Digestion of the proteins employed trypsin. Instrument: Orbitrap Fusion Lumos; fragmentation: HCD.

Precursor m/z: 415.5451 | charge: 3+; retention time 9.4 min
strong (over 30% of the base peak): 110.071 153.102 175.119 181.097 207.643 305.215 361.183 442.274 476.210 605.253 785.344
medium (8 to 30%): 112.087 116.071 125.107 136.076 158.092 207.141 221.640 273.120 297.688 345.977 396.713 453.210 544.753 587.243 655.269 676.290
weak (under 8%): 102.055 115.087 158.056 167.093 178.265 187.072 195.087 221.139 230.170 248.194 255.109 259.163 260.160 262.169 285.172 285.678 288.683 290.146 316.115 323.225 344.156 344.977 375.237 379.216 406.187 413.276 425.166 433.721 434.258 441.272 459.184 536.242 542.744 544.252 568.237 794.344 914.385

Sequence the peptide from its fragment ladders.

The precursor sits at m/z 415.5451 with charge 3+, so the neutral mass is 1243.613 Da.

y-ion series, C-terminus onward, starting at 19.018 (water plus a proton):
y1 175.119: +156.101 = R
y2 290.146: +115.027 = D
y3 453.210: +163.064 = Y
y4 568.237: +115.027 = D
y5 655.269: +87.032 = S
Taking the last y ion from MH+ leaves 589.35 = possibly E + R, or V + W, after taking off the terminal +304.21 (order not shown)

Together the steps give (589.35 Da)SDYDR, with each open stretch written as its mass.

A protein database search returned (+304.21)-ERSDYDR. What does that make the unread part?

(+304.21)-ER weighs 589.351, for the gap of 589.35.
The whole peptide comes to 1243.612 Da, against 1243.613 measured.

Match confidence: confident
Ions assigned:
m/z 175.119: y1
m/z 290.146: y2
m/z 453.210: y3
m/z 568.237: y4
m/z 655.269: y5
m/z 406.187: y6^2+
m/z 434.258: b1
m/z 396.713: b4^2+
m/z 158.092: y1-NH3
m/z 273.120: y2-NH3
m/z 794.344: y6-NH3
m/z 102.055: immonium E
m/z 112.087: immonium R-NH3
m/z 136.076: immonium Y
m/z 305.215: cleaved tag